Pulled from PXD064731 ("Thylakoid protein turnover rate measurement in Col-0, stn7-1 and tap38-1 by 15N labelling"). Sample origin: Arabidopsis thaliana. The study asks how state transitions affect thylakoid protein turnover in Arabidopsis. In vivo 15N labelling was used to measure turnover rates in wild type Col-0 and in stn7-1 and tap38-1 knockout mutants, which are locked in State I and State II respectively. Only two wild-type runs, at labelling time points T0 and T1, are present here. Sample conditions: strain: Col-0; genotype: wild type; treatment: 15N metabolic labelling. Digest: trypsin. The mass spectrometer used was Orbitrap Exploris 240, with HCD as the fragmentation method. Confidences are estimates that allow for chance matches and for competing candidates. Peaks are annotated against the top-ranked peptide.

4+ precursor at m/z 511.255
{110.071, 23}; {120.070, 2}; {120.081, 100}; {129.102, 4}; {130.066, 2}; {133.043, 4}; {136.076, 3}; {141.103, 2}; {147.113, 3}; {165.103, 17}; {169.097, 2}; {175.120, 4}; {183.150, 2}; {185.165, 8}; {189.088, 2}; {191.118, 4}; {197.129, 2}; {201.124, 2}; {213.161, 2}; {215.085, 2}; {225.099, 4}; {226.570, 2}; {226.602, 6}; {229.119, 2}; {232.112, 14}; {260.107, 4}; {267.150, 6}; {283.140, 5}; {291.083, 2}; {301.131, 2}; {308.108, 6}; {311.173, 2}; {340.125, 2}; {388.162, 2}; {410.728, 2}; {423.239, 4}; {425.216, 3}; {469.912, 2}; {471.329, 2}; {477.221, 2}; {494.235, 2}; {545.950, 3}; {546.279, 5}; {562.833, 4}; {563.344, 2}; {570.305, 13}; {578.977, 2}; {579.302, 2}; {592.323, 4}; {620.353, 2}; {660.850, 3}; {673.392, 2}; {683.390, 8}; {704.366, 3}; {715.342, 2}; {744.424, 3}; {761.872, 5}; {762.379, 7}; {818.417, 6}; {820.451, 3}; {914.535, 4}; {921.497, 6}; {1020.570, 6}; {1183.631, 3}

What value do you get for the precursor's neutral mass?
2040.991 Da, calculated as (m/z − 1.00728) × 4.

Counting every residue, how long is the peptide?
Residues: 16.

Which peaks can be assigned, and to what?
175.12 y1 +R, 423.24 y3 +TF, 570.31 y4 +F, 683.39 y5 +L, 820.45 y6 +H, 410.73 y6++, 921.50 y7 +T, 1020.57 y8 +V, 1183.63 y9 +Y, 592.32 y9++, 660.85 y10++ +H, 704.37 y11++ +S, 469.91 y11+++, 761.87 y12++ +D, 818.42 y13++ +L, 545.95 y13+++, 578.98 y14+++ +V, 308.11 b2 +FC(+57.02), 185.17 int. VL-CO, 201.12 int. VT, 213.16 int. VL, 225.10 int. SH, 229.12 int. LD, 232.11 int. C(+57.02)V-CO, 260.11 int. C(+57.02)V, 301.13 int. HY, 340.13 int. DSH, 388.16 int. SHY, 110.07 imm(H), 120.08 imm(F), 133.04 imm(C(cam)), 136.08 imm(Y), 762.38 y12++ 13C

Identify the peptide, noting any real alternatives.
FC(+57.02)VLDSHYVTHLFTFR
Certainty: confident, 99%
Probably mixed in: FFDPLGLASDPVKK (3+, m/z 511.95): 147.11 y1, 471.33 y4, 673.39 y6, 744.42 y7, 914.54 y9